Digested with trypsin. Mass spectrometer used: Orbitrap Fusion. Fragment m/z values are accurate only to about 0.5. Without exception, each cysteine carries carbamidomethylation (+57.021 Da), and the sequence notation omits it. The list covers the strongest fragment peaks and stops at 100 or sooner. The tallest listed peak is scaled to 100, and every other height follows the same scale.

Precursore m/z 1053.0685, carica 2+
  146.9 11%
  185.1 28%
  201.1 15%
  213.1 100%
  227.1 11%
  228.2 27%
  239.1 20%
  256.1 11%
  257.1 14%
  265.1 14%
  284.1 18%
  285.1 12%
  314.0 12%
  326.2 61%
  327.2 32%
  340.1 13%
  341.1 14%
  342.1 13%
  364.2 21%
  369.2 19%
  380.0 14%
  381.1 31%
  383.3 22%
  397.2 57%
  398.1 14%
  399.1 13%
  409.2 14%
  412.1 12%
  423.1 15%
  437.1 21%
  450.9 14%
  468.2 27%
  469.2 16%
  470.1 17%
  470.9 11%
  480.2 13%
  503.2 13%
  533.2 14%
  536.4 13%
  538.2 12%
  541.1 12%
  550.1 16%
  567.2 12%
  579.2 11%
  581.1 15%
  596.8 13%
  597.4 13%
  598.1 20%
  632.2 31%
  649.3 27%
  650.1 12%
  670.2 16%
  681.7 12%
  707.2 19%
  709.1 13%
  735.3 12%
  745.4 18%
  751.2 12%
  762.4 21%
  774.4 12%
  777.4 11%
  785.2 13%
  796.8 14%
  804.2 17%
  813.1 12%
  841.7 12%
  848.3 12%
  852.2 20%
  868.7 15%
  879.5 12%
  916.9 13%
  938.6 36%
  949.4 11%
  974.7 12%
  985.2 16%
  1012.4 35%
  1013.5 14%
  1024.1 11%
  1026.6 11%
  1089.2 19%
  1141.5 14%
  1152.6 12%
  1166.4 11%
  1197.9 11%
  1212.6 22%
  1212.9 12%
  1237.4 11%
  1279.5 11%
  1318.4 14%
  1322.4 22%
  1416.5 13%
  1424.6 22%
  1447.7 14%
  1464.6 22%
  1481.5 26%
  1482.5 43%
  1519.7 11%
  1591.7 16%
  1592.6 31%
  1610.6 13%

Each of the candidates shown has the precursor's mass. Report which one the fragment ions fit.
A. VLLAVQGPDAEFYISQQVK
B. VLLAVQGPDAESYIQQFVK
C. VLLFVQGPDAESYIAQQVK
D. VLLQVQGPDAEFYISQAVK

B: VLLAVQGPDAESYIQQFVK.

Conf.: high
Fragment assignments: 146.9: y1, 185.1: a2, 213.1: b2, 228.2: y2-H2O, 326.2: b3, 369.2: a4, 397.2: b4, 398.1: b4 13C, 649.3: y5, 650.1: y5 13C, 745.4: y6-NH3, 762.4: y6, 1012.4: y8, 1013.5: y8 13C, 1141.5: y9, 1212.6: y10, 1424.6: y12, 1481.5: y13, 1591.7: y14-H2O